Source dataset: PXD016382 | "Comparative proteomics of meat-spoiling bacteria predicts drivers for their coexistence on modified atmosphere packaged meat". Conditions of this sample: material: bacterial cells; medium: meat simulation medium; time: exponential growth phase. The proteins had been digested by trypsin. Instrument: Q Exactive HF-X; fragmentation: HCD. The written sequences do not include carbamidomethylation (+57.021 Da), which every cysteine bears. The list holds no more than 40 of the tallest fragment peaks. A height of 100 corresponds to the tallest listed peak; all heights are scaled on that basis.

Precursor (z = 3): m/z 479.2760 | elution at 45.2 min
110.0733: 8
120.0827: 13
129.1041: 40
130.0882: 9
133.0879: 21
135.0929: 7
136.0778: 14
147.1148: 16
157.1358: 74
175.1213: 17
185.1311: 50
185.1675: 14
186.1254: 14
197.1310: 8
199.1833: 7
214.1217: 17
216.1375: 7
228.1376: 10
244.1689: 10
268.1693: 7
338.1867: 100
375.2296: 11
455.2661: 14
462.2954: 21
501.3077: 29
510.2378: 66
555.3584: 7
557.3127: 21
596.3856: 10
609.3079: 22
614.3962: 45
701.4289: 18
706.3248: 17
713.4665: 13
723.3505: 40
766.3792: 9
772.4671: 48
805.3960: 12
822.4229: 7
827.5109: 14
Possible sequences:
- SKLTAIVNVGDYR 98%
Mods: none | Elemental formula: C63H106N18O20 | Monoisotopic mass: 1434.7831 Da | Precursor error: +16.1 ppm | Share of listed intensity explained: 64%
Assigned peaks: 338.1867 (y2); 157.1358 (int(AI-CO)); 510.2378 (y4); 185.1311 (int(AI)); 614.3962 (b6); 723.3505 (y6); 501.3077 (b5); 609.3079 (y5); 706.3248 (y6-NH3); 214.1217 (int(VN)); 175.1213 (y1); 186.1254 (int(VN-CO)); 827.5109 (b8); 136.0778 (imm Y); 713.4665 (b7); 805.3960 (y7-NH3); 596.3856 (b6-H2O); 822.4229 (y7); 216.1375 (b2)